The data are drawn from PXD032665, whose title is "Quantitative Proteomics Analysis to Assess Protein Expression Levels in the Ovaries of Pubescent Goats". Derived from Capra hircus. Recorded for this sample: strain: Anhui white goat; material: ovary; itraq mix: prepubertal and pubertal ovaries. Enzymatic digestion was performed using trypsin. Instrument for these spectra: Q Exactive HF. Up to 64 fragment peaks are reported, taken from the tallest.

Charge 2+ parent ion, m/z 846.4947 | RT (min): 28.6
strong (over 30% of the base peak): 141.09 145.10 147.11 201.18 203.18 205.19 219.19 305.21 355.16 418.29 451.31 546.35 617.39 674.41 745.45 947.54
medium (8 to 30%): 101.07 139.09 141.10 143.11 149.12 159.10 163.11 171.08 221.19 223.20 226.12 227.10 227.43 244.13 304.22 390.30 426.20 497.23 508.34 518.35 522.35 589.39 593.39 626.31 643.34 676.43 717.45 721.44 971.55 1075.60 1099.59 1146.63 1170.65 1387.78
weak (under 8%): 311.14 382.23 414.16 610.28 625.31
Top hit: (+304.21)-IQAGAPEQAAK(+304.21)
Conf.: 99%
Molecular formula: C60[13C]14H126N20[15N]2O22
Theoretical neutral mass: 1690.9827 Da
Matched intensity: 52%
Cleavages seen: 9 of 10
Precursor neutral mass: 1690.975 Da
Order not fixed by the main ion series: P6-E7
Peaks accounted for: 101.07 immonium Q, 226.12 internal GAP, 227.10 internal PE, 305.21 whole tag, 390.30 a1, 418.29 b1, 426.20 internal APEQ, 451.31 y1, 497.23 internal PEQAA, 518.35 a2, 522.35 y2, 546.35 b2, 589.39 a3, 593.39 y3, 617.39 b3, 674.41 b4, 717.45 a5, 721.44 y4, 745.45 b5, 947.54 y6, 971.55 b7, 1075.60 y8, 1099.59 b8, 1146.63 y9, 1170.65 b9